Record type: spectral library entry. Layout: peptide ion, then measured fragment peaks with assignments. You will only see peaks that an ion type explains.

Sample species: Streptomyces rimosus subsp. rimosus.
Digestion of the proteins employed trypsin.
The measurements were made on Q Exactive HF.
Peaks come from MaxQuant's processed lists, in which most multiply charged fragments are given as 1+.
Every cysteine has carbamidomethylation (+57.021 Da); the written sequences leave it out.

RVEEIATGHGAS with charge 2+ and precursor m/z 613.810
110.072;70 (imm. H),
159.077;15 (y2-H2O),
216.099;4 (y3-H2O),
252.111;3 (int. GHG),
353.158;3 (y4-H2O),
371.168;10 (y4),
428.188;5 (y5),
514.262;7 (b4),
529.236;3 (y6),
600.271;2 (y7),
627.348;8 (b5),
670.387;3 (a6),
698.384;12 (b6),
771.436;3 (a7),
781.418;3 (b7-H2O),
799.432;13 (b7),
828.459;6 (a8),
838.443;3 (b8-H2O),
856.454;64 (b8),
965.518;43 (a9),
993.513;50 (b9),
1022.542;7 (a10),
1032.520;9 (b10-H2O),
1050.534;100 (b10),
1093.578;13 (a11),
1103.559;4 (b11-H2O),
1121.572;34 (b11),
1226.612;66 (prec)
Match confidence: firm, 99%

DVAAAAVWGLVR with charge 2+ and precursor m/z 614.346
86.097;87 (imm. L/I),
115.087;9 (int. AA-CO),
143.082;17 (int. AA),
143.118;7 (int. VA-CO),
159.092;8 (imm. W),
171.113;10 (int. VA),
175.120;40 (y1),
185.165;13 (int. LV-CO),
187.108;100 (a2),
213.161;6 (int. LV),
214.119;21 (int. AAA),
215.103;83 (b2),
242.150;9 (int. VAA),
257.161;6 (y2-NH3),
285.156;11 (int. AAAA),
286.141;73 (b3),
313.188;5 (int. VAAA),
357.178;31 (b4),
428.216;18 (b5),
444.295;33 (y4),
499.252;14 (b6),
630.375;69 (y5),
729.443;52 (y6),
800.480;78 (y7),
871.518;80 (y8),
942.557;55 (y9),
1013.593;58 (y10)
Match confidence: firm, 99%